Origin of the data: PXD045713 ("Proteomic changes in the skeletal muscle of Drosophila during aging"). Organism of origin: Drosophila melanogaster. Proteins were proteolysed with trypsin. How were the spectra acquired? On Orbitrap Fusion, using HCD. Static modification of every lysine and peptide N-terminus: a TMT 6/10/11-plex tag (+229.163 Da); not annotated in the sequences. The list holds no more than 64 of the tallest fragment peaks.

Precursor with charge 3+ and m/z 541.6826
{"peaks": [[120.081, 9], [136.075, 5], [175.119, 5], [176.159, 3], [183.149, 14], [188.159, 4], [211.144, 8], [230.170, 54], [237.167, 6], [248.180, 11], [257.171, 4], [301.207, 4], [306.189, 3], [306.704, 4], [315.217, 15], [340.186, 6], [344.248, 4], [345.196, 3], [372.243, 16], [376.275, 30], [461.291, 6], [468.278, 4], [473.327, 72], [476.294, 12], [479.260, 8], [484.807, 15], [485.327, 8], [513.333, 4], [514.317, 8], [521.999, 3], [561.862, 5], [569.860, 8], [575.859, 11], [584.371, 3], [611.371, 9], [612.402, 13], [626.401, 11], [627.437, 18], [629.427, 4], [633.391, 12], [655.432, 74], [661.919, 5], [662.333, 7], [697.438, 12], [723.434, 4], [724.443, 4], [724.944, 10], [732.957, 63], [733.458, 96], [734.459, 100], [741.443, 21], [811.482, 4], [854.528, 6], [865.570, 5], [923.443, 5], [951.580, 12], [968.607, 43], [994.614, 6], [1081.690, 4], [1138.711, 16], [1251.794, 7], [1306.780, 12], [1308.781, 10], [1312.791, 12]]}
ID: GVPLRLEVGPK (confidence 55%); or something unlisted (confidence 45%)
Fragment ions: 376.275 -> y(1) +K; 473.327 -> y(2) +P; 237.167 -> y(2)++; 629.427 -> y(4) +VG; 315.217 -> y(4)++; 514.317 -> y(7)++ +RLE; 865.570 -> b(6); 994.614 -> b(7) +E; 575.859 -> b(9)++ +VG; 513.333 -> y(3)-NH3; 612.402 -> y(4)-NH3; 306.704 -> y(4)-NH3++; 741.443 -> y(5)-NH3; 854.528 -> y(6)-NH3; 561.862 -> y(8)-H2O++; 230.170 -> cleaved tag